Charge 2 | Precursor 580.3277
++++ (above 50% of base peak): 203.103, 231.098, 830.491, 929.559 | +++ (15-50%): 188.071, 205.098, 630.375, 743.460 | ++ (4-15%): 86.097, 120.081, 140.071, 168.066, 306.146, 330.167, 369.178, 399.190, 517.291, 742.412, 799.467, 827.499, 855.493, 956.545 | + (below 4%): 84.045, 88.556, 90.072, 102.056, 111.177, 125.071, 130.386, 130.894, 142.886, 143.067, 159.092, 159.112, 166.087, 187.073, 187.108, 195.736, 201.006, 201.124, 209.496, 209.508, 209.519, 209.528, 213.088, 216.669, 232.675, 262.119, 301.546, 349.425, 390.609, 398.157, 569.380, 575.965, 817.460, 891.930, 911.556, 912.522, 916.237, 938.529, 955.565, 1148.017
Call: TEVSLLRVGW
ID confidence: secure
Theoretical neutral mass: 1158.6397 Da; Mass error: +1.0 ppm; Matched intensity: 78%; From protein: Heterogeneous nuclear ribonucleoprotein U-like protein 2 (HNRNPUL2, Q1KMD3); Location: 309-318; Organism: Homo sapiens; Measured neutral mass: 1158.641 Da; Order not shown by the fragments: T1-E2
Annotated peaks:
205.098,y1
262.119,y2
517.291,y4
630.375,y5
743.460,y6
830.491,y7
929.559,y8
231.098,b2
330.167,b3
799.467,b7
955.565,b9
911.556,y8-18
213.088,b2-18
399.190,b4-18
938.529,b9-17
203.103,a2
159.112,internal-VS-28
187.108,internal-VS
201.124,internal-SL
84.045,E-18 immonium
86.097,L/I immonium
102.056,E immonium
159.092,W immonium

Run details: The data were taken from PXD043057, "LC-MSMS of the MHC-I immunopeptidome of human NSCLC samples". This one is from Homo sapiens. Proteogenomic study of the MHC class I immunopeptidome of primary non-small cell lung cancer tumors, using sample-specific RNA-seq databases to identify MHC I-associated peptides and classify them as mutated or unmutated tumor antigens. All runs are tumor samples from individual patients, some injected twice, with no treatment or control groups. Sample conditions: material: lung tumor tissue; clinical group: non-small cell lung carcinoma; extract: MHC class I immunoprecipitation (W6/32), eluted peptides. The peptides were not produced by a protease digestion step. Instrument of acquisition: orbitrap.